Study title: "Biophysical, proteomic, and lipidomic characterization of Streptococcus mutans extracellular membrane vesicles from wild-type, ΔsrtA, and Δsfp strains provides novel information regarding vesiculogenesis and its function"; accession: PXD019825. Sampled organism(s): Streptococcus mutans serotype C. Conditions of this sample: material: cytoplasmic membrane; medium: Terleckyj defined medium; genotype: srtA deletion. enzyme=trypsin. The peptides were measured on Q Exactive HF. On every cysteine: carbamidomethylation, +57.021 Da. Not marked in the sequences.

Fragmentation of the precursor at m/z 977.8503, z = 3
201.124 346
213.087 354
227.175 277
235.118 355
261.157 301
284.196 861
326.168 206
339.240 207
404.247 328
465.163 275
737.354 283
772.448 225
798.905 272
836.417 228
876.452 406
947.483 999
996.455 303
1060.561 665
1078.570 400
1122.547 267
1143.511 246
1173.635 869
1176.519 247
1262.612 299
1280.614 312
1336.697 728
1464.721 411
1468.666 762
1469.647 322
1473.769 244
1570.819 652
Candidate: LSFDDVVDKTGIAPHYILAMELDQLK 90%
Chemical formula: C133H211N31O41S
Monoisotopic mass: 2930.5099 Da
Matched intensity: 47%
Backbone bonds with an ion: 9 of 25
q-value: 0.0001
Source protein: Helix-turn-helix domain-containing protein (IGS65_007530, A0AAX1K288)
Protein positions: 17-42
Protein's organism: Streptococcus mutans
Peak labels: b2 201.124, IL internal 227.175, PH internal 235.118, y7 876.452, y8 947.483, y9 1060.561, y19(2+) 1078.570, y10 1173.635, y11 1336.697, y12 1473.769, y13 1570.819